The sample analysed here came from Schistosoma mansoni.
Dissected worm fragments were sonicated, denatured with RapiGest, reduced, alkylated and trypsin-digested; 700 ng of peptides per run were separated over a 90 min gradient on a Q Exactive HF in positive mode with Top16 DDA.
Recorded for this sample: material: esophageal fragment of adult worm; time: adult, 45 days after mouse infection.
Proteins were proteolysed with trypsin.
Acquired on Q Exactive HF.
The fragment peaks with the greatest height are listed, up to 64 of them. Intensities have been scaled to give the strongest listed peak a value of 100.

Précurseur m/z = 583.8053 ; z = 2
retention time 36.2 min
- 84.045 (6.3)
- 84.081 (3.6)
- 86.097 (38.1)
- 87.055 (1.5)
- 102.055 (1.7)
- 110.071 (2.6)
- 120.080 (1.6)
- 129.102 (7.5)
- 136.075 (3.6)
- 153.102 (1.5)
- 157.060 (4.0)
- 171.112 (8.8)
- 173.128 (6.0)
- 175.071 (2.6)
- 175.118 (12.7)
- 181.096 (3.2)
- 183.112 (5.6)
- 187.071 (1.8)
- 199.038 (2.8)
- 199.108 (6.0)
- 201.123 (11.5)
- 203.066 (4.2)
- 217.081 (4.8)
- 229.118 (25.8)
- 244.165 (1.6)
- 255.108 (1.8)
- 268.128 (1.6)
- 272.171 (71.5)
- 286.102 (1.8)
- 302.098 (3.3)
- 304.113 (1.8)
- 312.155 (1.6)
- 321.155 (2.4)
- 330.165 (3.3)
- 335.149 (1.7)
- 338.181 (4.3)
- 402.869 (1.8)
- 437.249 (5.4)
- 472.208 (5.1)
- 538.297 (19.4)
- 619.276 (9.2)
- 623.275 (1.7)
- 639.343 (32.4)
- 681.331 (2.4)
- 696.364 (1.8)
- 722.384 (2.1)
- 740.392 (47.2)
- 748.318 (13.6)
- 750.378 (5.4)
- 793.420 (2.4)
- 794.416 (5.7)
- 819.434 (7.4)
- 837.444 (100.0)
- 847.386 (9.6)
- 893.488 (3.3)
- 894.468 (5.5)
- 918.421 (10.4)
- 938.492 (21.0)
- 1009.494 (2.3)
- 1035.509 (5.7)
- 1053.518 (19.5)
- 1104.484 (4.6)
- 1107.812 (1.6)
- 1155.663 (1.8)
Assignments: imm L/I at 86.10, imm Y at 136.08, internal-TP-CO at 171.11, y1 at 175.12, internal-TP-H2O at 181.10, internal-TP at 199.11, a2 at 201.12, internal-DT at 217.08, b2 at 229.12, b3-H2O at 312.16, y2-NH3 at 321.16, b3 at 330.17, y2 at 338.18, y3 at 437.25, y4 at 538.30, y5 at 639.34, y6-H2O at 722.38, y6 at 740.39, y7-H2O at 819.43, y7 at 837.44, y8 at 938.49, y9-H2O at 1035.51, y9 at 1053.52
Putative peptide: IDTPTTTVYR
Est. probability: 0.99
Alternatives: n/a
Theoretical neutral mass: 1165.5979 Da | Share of listed intensity explained: 63% | Cleavages seen: 9 of 9 | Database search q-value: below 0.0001 | Source protein: threonine--tRNA ligase (A0A5K4F761) | Position in protein: 215-224 | Taxon: Schistosoma mansoni
Likely also present: SDTVDEGEAVEFHC(+57.02)R/3 at m/z 584.25, with b2 at 203.07, b3 at 304.11, y2 at 335.15, y3 at 472.21, y4 at 619.28, y5 at 748.32, y6 at 847.39, y7 at 918.42, y9 at 1104.48